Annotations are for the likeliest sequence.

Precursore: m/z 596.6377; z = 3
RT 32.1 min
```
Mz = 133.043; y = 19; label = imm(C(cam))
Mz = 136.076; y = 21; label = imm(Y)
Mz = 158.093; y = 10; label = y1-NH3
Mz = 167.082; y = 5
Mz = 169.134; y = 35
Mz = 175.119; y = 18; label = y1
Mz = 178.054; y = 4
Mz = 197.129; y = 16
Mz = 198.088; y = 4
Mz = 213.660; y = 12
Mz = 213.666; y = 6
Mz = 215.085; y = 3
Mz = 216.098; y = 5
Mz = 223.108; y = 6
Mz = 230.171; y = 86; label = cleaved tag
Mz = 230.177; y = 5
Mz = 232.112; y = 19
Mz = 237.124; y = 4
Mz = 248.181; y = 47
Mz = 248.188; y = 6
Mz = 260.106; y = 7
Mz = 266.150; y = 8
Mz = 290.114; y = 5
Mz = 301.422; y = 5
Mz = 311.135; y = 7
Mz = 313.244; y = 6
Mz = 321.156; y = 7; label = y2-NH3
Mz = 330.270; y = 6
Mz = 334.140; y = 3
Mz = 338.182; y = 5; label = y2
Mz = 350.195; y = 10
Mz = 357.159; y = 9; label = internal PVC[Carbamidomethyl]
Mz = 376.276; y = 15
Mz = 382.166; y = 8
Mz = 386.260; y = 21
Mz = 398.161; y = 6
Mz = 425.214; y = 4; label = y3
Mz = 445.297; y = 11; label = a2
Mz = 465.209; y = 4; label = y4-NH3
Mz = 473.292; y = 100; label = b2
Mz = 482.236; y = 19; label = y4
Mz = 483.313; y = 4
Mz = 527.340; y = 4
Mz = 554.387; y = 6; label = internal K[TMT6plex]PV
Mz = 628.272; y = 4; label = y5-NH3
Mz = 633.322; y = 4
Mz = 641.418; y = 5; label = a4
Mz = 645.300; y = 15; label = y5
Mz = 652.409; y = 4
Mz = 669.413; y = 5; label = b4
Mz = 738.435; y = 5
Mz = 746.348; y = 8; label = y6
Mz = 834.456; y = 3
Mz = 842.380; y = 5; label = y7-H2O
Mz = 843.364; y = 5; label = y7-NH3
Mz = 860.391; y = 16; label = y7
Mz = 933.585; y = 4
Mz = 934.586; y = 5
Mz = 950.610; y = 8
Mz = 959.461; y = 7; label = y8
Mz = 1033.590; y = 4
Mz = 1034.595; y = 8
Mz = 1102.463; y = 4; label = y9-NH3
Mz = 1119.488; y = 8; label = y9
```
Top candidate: DK[TMT6plex]PVC[Carbamidomethyl]VNTYGSYR
Match confidence: 99%
Mods: a TMT 6/10/11-plex tag on K2 and carbamidomethylation on C5
Share of listed intensity explained: 54%
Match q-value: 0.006
Source protein: Cartilage acidic protein 1 (Crtac1, Q8R555)
Residues: 574-586
Order taken from the database: D1-K2, P3-V4

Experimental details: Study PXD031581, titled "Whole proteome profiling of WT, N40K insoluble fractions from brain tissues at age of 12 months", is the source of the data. Species of origin: Mus musculus. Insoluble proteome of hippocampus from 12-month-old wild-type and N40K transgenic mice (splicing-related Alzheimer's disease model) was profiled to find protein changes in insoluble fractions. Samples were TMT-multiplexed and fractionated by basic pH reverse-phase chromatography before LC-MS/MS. Experimental condition: run type: fraction series; material: hippocampus; time: 12 months of age; extract: RIPA-insoluble fraction (8 M urea, 2% SDS); tmt mix: wild type and N40K transgenic; fraction: 35. Digested with trypsin. Fragmentation was carried out by HCD, with Q Exactive HF as the instrument.